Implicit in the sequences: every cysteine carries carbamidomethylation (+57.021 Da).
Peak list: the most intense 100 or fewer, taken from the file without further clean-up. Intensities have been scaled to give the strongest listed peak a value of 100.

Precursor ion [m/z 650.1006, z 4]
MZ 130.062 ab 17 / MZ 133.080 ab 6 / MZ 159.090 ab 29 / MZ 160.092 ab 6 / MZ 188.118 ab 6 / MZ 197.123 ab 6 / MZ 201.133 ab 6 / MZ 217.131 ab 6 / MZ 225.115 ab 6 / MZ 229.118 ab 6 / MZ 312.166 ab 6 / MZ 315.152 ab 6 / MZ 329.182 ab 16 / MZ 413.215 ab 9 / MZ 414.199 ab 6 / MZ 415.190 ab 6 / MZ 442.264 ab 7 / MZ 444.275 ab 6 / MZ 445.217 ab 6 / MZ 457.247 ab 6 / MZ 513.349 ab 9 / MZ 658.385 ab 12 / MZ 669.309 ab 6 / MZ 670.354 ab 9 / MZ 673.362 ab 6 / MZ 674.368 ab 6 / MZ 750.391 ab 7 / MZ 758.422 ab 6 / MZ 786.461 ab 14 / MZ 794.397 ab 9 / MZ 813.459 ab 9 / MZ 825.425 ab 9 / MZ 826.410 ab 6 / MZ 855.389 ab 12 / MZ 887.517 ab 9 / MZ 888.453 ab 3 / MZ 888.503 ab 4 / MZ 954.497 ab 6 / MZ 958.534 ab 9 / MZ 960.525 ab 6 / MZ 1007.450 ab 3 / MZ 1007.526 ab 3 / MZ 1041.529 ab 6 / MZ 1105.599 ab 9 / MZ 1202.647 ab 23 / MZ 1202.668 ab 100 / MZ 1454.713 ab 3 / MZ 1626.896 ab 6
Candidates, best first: {"QINPDTWVQSLLPFATIFLHEK": "90%"}
Calculated mass: 2596.3690 Da | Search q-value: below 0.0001 | Residues whose order the peaks leave open: Q1-T6, V8-Q9, S10-L11, A15-T16, F18-L19, H20-K22
Interpreted peaks: 159.090 immonium W, 1202.647 y10, 329.182 int(QSL), 786.461 y6, 855.389 b7, 658.385 y11++, 958.534 y8, 413.215 y3, 813.459 y14-H2O++, 1105.599 y9, 442.264 int(QSLL), 669.309 b6, 160.092 immonium W M+1, 673.362 y5, 758.422 y13++, 1626.896 y14-NH3

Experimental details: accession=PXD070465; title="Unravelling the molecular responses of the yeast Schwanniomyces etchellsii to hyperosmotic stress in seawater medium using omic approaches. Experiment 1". The protease used was trypsin. The measurements were made on TripleTOF 6600+.